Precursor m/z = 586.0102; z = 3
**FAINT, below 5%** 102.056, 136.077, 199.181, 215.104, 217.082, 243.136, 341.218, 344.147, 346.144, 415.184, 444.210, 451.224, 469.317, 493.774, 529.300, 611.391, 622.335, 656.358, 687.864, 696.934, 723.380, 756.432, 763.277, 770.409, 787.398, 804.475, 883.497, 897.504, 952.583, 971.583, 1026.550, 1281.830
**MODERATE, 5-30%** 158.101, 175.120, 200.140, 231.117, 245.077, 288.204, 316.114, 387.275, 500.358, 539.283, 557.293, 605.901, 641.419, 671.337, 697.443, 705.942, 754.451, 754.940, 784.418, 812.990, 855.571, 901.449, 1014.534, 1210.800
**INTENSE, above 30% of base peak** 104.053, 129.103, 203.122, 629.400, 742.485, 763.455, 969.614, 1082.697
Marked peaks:
102.056 E immonium
104.053 M immonium
175.120 y1
200.140 int AK
203.122 a2
215.104 int VD
217.082 int DE-CO
231.117 b2
243.136 int IE
245.077 int DE
288.204 y2
316.114 int DEA
341.218 int LNL
344.147 int VDE
346.144 b3
387.275 y3
415.184 int VDEA
444.210 int DEAK
451.224 b8²⁺
469.317 int KLNL
500.358 y4
605.901 y10²⁺
611.391 y5-H2O
629.400 y5
641.419 y11²⁺
696.934 y12-H2O²⁺
705.942 y12²⁺
742.485 y6
754.451 y13-H2O²⁺
754.940 y13-NH3²⁺
763.455 y13²⁺
787.398 b7
804.475 y14-NH3²⁺
812.990 y14²⁺
855.571 y7
901.449 b8
952.583 y8-NH3
969.614 y8
1014.534 b9
1082.697 y9
1210.800 y10
1281.830 y11
Rank 1: MVDEAKLNLIEIVLR, firm
PTMs: none; Chemical formula: C78H138N20O23S; Calculated mass: 1754.9964 Da; Matched intensity: 84%; Bonds covered: 14 of 14; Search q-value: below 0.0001; Protein match: F420-non-reducing hydrogenase vhu subunit U (vhuU, P0C1V5); Position in protein: 1-15; Taxon: Methanococcus maripaludis; Precursor neutral mass: 1755.009 Da; Stretches of unproven order: none

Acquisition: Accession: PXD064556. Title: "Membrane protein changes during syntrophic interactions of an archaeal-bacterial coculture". Organisms in this study: Nitratidesulfovibrio vulgaris str. Hildenborough and Methanococcus maripaludis S2. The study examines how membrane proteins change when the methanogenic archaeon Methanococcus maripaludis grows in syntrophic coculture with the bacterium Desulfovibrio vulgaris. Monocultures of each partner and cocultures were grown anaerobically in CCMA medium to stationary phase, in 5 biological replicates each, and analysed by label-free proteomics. Conditions of this sample: material: whole cells; medium: CCMA medium, anaerobic, 37 °C; time: stationary phase. For digestion, trypsin was used. Measured on Orbitrap Exploris 480 (HCD).